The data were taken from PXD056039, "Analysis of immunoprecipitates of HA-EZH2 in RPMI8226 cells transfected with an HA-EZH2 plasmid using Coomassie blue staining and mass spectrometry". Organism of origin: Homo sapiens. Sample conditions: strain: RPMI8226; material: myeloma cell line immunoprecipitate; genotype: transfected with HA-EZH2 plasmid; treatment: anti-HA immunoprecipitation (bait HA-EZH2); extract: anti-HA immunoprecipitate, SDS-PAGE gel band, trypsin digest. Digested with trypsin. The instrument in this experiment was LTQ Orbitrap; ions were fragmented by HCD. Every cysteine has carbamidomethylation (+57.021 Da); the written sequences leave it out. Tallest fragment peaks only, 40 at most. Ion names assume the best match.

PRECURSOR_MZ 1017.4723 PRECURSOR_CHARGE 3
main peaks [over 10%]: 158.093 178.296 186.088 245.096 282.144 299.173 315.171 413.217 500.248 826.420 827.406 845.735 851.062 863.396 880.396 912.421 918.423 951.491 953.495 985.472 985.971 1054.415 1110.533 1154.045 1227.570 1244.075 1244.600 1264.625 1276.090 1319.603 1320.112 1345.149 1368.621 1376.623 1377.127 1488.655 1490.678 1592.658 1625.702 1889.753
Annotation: 918.42: y7, 1488.66: y12, 1625.70: y13, 1110.53: y19 2+, 1154.05: y20 2+, 1227.57: y21 2+, 1276.09: y22 2+, 1319.60: y23 2+, 1376.62: y24 2+, 186.09: b2, 299.17: b3, 413.22: b4, 500.25: b5, 282.14: b3-NH3, 1244.08: b23-NH3 2+, 158.09: a2, 245.10: PM[Oxidation] internal, 315.17: INS internal, 1320.11: y23 2+ isotope, 1377.13: y24 2+ isotope
Assignment: NAINSPM[Oxidation]SPALVDVHPEDTQLEENEER
Reliability: probable, 90%
Modifications: oxidation on M7
Calculated monoisotopic mass: 3049.3935 Da
Protein's organism: Homo sapiens